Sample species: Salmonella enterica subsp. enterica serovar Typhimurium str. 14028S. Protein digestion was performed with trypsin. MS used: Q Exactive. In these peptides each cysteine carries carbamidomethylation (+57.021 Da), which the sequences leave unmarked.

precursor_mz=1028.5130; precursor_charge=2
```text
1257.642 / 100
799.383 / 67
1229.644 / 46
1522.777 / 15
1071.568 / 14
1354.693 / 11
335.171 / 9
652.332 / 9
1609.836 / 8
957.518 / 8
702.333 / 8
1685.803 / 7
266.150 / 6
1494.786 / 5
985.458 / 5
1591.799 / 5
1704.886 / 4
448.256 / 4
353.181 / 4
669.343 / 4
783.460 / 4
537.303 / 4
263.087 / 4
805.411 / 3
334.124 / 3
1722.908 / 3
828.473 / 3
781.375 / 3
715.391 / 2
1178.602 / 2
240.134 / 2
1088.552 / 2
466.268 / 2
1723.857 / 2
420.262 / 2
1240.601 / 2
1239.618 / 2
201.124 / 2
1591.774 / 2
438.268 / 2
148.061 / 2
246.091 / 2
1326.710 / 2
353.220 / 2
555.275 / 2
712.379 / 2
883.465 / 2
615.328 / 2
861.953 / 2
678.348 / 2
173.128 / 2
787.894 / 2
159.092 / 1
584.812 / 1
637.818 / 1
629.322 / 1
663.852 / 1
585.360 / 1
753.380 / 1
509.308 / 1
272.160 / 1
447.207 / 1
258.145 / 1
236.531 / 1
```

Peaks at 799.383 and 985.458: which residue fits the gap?
Spacing 186.075 -> tryptophan (W), residue mass 186.079.

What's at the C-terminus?
The residue is glutamate (E).

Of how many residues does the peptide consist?
19 residues.

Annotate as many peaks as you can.
mz,ion
1257.642,b11
799.383,y8
1229.644,a11
1522.777,b14
1071.568,b10
1354.693,b12
957.518,b9
702.333,y7
1685.803,y15
266.150,internal-PPA
1494.786,a14
985.458,y9
1591.799,b15-H2O
1704.886,b16-H2O
353.181,internal-PPAS
669.343,b12-NH3++
537.303,internal-PPASIA
263.087,y2
805.411,b15++
334.124,y3
1722.908,b16
828.473,b8
781.375,y8-H2O
715.391,b7
240.134,b3-H2O
466.268,internal-PPASI
201.124,internal-LS
148.061,y1
353.220,b4-H2O
555.275,internal-PASIAD
861.953,b16++
173.128,internal-LS-CO
159.092,imm W
629.322,b11++
753.380,b14-NH3++
272.160,internal-ASI
447.207,y4
258.145,b3

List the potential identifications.
GLSLGMRLENWPPASIADE, probability 0.99